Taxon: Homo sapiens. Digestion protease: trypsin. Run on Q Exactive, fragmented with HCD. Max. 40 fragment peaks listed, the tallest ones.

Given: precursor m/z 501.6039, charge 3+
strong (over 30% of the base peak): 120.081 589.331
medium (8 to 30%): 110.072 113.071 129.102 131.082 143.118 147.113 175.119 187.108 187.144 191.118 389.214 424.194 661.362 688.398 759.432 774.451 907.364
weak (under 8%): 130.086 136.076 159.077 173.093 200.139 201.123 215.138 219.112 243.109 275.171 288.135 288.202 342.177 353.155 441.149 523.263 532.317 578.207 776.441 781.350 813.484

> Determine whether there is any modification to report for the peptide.
No, none to report.

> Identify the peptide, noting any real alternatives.
VNQPASFAVSLNGAK (prob. 99%)

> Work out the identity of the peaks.
120.081 Imm-F, 129.102 y1-H2O, 130.086 y1-NH3, 131.082 int. AS-CO, 147.113 y1, 159.077 int. AS, 187.108 int. VS, 191.118 int. FA-CO, 200.139 y2-H2O, 201.123 y2-NH3, 219.112 int. FA, 243.109 int. NQ, 275.171 y3, 342.177 b3, 389.214 y4, 589.331 y6, 688.398 y7, 759.432 y8

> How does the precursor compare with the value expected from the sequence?
The m/z should be 501.6036 in theory, so the error is +0.7 ppm.

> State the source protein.
Filamin-A (FLNA, P21333), residues 2347 to 2361.